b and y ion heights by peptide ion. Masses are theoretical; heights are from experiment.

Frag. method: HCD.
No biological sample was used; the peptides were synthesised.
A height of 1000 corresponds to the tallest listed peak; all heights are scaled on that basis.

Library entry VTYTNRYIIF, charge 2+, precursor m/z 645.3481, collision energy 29
[166.086,240] = y1
[201.123,370] = b2
[279.170,320] = y2
[449.725,160] = b7²⁺
[735.378,130] = b6
[825.462,140] = y6
[898.442,300] = b7
[926.509,230] = y7
[1011.526,1000] = b8
[1089.573,500] = y8
[1124.610,250] = b9
[1190.620,100] = y9

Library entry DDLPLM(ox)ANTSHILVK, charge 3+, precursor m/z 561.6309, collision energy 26
[147.113,40] = y1
[231.061,170] = b2
[246.181,30] = y2
[344.145,60] = b3
[359.265,30] = y3
[472.349,10] = y4
[565.305,80] = y10²⁺
[609.408,10] = y5
[621.847,100] = y11²⁺
[670.374,1000] = y12²⁺
[696.440,20] = y6
[726.916,100] = y13²⁺
[797.488,20] = y7
[911.531,20] = y8
[982.568,30] = y9
[1129.603,30] = y10

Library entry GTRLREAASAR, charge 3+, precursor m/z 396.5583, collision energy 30
[158.092,211] = b3²⁺
[159.076,158] = b2
[175.119,526] = y1
[246.156,105] = y2
[292.685,263] = b5²⁺
[315.178,237] = b3
[333.188,658] = y3
[357.206,263] = b6²⁺
[380.707,105] = y7²⁺
[404.225,842] = y4
[428.243,158] = b8²⁺
[437.249,842] = y8²⁺
[471.759,526] = b9²⁺
[475.262,553] = y5
[507.278,1000] = b10²⁺
[604.305,237] = y6

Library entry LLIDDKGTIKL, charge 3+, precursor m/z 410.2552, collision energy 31
[132.102,280] = y1
[227.175,440] = b2
[260.197,610] = y2
[387.740,170] = y7²⁺
[445.253,390] = y8²⁺
[501.795,330] = y9²⁺
[531.350,230] = y5
[558.337,130] = y10²⁺
[659.445,240] = y6
[774.472,280] = y7
[889.499,1000] = y8
[1002.583,100] = y9

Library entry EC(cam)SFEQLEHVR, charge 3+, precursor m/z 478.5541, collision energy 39
[175.119,860] = y1
[206.127,170] = y3²⁺
[270.648,40] = y4²⁺
[274.187,450] = y2
[290.081,60] = b2
[327.190,70] = y5²⁺
[391.219,30] = y6²⁺
[411.246,940] = y3
[455.741,80] = y7²⁺
[524.181,20] = b4
[529.275,40] = y8²⁺
[540.289,1000] = y4
[572.791,40] = y9²⁺
[653.373,920] = y5
[781.432,560] = y6
[910.474,570] = y7
[1057.542,50] = y8

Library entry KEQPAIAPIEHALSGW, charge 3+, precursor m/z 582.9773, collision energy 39
[205.097,1000] = y1
[242.132,80] = b4²⁺
[258.145,120] = b2
[262.119,620] = y2
[277.650,130] = b5²⁺
[334.192,10] = b6²⁺
[349.151,100] = y3
[369.711,20] = b7²⁺
[386.203,830] = b3
[418.237,30] = b8²⁺
[483.256,100] = b4
[505.259,70] = y9²⁺
[533.272,10] = y5
[554.293,860] = b5
[607.830,290] = b11²⁺
[643.349,130] = b12²⁺
[667.377,580] = b6
[670.331,110] = y6
[699.891,20] = b13²⁺
[738.414,330] = b7
[799.373,50] = y7
[912.457,30] = y8
[948.551,60] = b9
[1009.510,170] = y9
[1077.594,250] = b10
[1080.547,20] = y10

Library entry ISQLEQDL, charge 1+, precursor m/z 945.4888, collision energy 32
[132.102,120] = y1
[201.123,80] = b2
[247.129,160] = y2
[329.182,1000] = b3
[375.187,200] = y3
[442.266,320] = b4
[504.230,50] = y4
[571.309,230] = b5
[617.314,60] = y5
[699.367,60] = b6
[814.394,100] = b7
[832.405,30] = y7